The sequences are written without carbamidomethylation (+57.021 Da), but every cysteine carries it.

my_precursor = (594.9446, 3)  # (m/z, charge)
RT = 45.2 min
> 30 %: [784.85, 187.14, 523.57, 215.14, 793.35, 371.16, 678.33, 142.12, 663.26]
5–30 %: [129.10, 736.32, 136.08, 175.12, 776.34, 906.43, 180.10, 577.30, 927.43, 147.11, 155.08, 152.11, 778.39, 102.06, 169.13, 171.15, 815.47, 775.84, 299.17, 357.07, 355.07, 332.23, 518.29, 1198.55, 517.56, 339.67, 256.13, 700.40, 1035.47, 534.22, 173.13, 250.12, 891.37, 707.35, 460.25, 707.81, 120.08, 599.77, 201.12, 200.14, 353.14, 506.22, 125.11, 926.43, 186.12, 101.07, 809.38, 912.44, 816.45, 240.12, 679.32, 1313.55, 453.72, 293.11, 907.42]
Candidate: LTPGTDYEIDCGEGKK, probability 99%
Mods: only the fixed ones
Monoisotopic mass: 1781.8142 Da
Share of listed intensity explained: 64%
Backbone bonds with an ion: 12 of 15
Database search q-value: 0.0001
Residues the ladder does not order: L1-T2, G12-E13, G14-K15
Interpreted peaks:
y(14)²⁺ 784.85
a(2) 187.14
y(14)³⁺ 523.57
b(2) 215.14
y(7) 793.35
internal-PGTD 371.16
y(6) 678.33
internal-PGTDYE 663.26
y(1)-H2O 129.10
y(13)²⁺ 736.32
imm Y 136.08
y(7)-NH3 776.34
y(8) 906.43
y(1) 147.11
internal-PG 155.08
imm E 102.06
y(14)-H2O²⁺ 775.84
y(3) 332.23
y(5) 518.29
y(10) 1198.55
y(6)²⁺ 339.67
internal-TPG 256.13
y(9) 1035.47
internal-PGTDY 534.22
y(12)²⁺ 707.81
y(10)²⁺ 599.77
internal-GK 186.12
y(11) 1313.55
y(8)²⁺ 453.72
internal-YE 293.11

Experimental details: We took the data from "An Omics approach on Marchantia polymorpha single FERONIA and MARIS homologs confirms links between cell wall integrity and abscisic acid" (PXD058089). The material is from Marchantia polymorpha. Sample conditions: run type: fraction series; material: thallus with rhizoids; pooled conditions: Tak-1, Tak-2, Mpfer-1, Mpmri-1; extract: strong cation exchange fractionation; fraction: SCX fraction 6. Protease: trypsin. MS instrument: Q Exactive Plus | fragmentation: HCD.